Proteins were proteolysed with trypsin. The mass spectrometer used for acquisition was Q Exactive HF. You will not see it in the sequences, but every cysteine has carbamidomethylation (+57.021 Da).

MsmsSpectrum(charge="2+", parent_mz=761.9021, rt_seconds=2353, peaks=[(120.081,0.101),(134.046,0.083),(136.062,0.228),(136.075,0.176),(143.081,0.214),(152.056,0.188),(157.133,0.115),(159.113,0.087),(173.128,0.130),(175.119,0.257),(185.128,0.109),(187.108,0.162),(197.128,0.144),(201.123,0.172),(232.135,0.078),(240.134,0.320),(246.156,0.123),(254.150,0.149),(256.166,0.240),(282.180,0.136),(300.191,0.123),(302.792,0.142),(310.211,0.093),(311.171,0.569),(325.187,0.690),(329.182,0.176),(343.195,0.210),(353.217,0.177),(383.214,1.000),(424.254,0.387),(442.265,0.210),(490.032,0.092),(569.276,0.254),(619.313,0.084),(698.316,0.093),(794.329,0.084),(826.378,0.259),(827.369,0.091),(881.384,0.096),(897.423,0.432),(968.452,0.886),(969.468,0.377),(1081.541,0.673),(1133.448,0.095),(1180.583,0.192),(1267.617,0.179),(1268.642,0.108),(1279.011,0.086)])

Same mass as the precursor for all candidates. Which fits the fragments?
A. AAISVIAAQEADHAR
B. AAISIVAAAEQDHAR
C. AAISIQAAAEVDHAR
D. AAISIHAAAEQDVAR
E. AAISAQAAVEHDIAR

A
Matched ions (b and y): 15 for A, 11 for B, 8 for C, 7 for D and 7 for E.

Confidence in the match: very high, 99%
Fragment annotation:
ion	m/z
y3	383.21
y9	968.45
b4-H2O	325.19
y10	1081.54
y8	897.42
b5-H2O	424.25
y7	826.38
y1	175.12
y5	569.28
b3	256.17
b2	143.08
b5	442.27
b4	343.20
y11	1180.58
y12	1267.62
internal IS	201.12
internal SV	187.11
internal ISV-H2O	282.18
internal IS-CO	173.13
y2	246.16
internal ISV	300.19
internal AI-CO	157.13
internal AI	185.13
y6	698.32
internal SV-CO	159.11